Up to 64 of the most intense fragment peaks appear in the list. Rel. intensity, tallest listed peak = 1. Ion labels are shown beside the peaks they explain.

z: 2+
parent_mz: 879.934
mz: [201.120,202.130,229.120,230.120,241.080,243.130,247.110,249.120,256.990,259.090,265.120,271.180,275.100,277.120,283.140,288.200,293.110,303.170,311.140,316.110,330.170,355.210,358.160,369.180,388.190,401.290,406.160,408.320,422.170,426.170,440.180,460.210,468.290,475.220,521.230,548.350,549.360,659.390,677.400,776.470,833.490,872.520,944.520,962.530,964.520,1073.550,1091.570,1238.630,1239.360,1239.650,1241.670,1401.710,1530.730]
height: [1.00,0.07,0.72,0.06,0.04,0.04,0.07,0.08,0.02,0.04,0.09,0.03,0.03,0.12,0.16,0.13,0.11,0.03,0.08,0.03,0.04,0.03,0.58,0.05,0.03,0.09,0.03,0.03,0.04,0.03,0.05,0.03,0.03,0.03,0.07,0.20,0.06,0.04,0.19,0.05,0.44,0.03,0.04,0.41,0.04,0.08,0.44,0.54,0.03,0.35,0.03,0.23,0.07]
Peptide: unassigned
Observed mass: 1757.853 Da

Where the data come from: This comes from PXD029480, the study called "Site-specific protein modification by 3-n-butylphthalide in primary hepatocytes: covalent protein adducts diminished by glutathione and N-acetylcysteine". Taxon: Rattus norvegicus. Proteins were digested with trypsin. The instrument was Q Exactive HF-X.